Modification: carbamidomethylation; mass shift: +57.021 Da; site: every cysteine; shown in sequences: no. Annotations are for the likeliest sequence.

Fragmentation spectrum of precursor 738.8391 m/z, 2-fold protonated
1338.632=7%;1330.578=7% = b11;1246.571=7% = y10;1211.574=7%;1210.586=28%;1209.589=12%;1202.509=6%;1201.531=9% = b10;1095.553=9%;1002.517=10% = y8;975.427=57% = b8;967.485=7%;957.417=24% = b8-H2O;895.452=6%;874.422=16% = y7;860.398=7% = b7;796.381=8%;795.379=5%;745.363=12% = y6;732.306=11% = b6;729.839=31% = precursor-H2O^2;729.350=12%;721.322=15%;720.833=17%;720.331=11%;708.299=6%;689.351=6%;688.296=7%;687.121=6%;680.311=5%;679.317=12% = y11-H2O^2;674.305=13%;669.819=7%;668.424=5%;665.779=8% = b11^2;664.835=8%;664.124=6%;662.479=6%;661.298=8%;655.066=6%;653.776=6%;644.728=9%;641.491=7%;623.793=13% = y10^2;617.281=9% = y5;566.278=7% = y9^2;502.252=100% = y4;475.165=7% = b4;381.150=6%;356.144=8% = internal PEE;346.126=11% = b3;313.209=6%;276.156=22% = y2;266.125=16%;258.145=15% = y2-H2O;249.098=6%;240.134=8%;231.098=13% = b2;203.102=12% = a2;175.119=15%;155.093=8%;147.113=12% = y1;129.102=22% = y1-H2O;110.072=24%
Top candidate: TEDEKEKDPEEK
Chance of being right: 99%
Formula: C60H97N15O28 | Monoisotopic mass: 1475.6627 Da | Precursor error: +0.6 ppm | Explained intensity: 57% | Bond coverage: 9 of 11 | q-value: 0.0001 | Source protein: Histone deacetylase 1 (HDAC1, Q13547) | Location: 445-456 | Stretches of unproven order: T1-E2, P9-E10

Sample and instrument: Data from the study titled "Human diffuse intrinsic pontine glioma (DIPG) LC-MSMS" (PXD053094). Taxonomy: Homo sapiens. Conditions of this sample: material: anti-Flag immunoprecipitate from whole-cell lysate; extract: Flag affinity pull-down, SDS-PAGE gel bands. Protease used: trypsin. Fragment spectra were generated by HCD and measured on Q Exactive HF.